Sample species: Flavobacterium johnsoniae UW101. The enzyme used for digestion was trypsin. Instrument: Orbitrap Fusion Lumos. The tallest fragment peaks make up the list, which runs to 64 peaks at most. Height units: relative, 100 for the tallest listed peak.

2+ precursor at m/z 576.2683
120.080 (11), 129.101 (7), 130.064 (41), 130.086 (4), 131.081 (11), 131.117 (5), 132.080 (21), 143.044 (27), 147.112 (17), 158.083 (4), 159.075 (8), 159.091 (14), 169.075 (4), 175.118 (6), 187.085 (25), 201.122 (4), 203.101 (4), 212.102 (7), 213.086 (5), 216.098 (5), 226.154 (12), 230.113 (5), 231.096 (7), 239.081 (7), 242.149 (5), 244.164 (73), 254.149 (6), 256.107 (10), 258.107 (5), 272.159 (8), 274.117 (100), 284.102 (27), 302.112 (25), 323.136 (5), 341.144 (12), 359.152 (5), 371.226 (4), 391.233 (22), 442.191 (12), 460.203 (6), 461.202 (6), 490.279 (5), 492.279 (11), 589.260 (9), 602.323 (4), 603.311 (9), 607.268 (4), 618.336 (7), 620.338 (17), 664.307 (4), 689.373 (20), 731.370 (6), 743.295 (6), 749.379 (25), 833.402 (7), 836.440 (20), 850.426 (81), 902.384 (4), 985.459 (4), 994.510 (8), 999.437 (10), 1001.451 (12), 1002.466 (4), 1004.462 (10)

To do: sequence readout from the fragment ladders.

From precursor m/z 576.2683 and charge 2+, the neutral mass comes to 1150.522 Da.

y ladder from the C-terminus, baseline water + proton = 19.018:
y1 147.112: +128.094 = K
y2 244.164: +97.052 = P
y3 391.233: +147.069 = F
y4 492.279: +101.046 = T
y5 620.338: +128.059 = Q
y6 749.379: +129.041 = E
y7 850.426: +101.047 = T
Taking the last y ion from MH+ leaves 301.10 = a mass that would fit D + W

Partial sequence: {301.10}TEQTFPK.

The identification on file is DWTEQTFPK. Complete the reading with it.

Gap 301.10 -> DW (301.106)
The peptide's calculated mass is 1150.529 Da.

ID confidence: confident
What each peak is:
ion	m/z
y1	147.112
y2	244.164
y3	391.233
y4	492.279
y5	620.338
y6	749.379
y7	850.426
b2	302.112
y1-H2O	129.101
y1-NH3	130.086
y2-H2O	226.154
y5-H2O	602.323
y5-NH3	603.311
y6-H2O	731.370
y7-NH3	833.402
b2-H2O	284.102
b6-H2O	743.295
a2	274.117
int TE-CO	203.101
int QT-H2O	212.102
int TE-H2O	213.086
int QT	230.113
int TE	231.096
int EQ	258.107
int TEQ-H2O	341.144
int TEQ	359.152
int TEQT	460.203
imm F	120.080
imm W	159.091
Probably co-isolated: SAGTFAQLMAR (2+, m/z 576.79): b2 159.075, y1 175.118, b3 216.098, y4 490.279, y5 618.336, y6 689.373, y7 836.440, y9 994.510